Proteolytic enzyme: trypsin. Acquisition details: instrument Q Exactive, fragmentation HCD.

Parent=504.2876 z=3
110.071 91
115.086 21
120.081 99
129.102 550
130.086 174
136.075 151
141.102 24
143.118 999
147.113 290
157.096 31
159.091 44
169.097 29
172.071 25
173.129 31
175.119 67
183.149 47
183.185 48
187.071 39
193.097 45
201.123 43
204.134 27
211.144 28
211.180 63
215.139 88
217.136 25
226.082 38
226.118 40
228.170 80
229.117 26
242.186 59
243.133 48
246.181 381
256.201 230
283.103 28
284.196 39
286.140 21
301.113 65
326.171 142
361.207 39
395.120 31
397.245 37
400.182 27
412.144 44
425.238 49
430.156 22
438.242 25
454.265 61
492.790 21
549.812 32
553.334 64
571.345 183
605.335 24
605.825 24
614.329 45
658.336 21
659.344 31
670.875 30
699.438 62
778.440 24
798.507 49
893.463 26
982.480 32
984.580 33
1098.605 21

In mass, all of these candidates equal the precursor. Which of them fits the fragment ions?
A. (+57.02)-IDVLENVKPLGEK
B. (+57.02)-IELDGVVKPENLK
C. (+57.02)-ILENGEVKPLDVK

C, sequence (+57.02)-ILENGEVKPLDVK. Match counts for b and y ions: 3 for A, 4 for B and 13 for C.

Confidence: strong
Interpreted peaks: 143.118 [a1], 129.102 [y1-H2O], 246.181 [y2], 147.113 [y1], 256.201 [a2], 571.345 [y5], 130.086 [y1-NH3], 326.171 [internal-PLD], 215.139 [internal-LE-CO], 228.170 [y2-H2O], 301.113 [internal-ENG], 553.334 [y5-H2O], 699.438 [y6], 454.265 [internal-EVKP], 425.238 [internal-PLDV], 798.507 [y7], 243.133 [internal-LE], 183.149 [internal-PL-CO], 614.329 [y11 2+], 201.123 [internal-EV-CO], 361.207 [y3], 187.071 [internal-GE], 284.196 [b2], 984.580 [y9], 549.812 [y10 2+], 670.875 [y12 2+], 283.103 [internal-ENG-H2O], 211.144 [internal-PL], 400.182 [internal-NGEV], 229.117 [internal-EV], 172.071 [internal-NG], 605.825 [y11-NH3 2+], 430.156 [internal-ENGE], 492.790 [y9 2+], 286.140 [internal-GEV], 1098.605 [y10]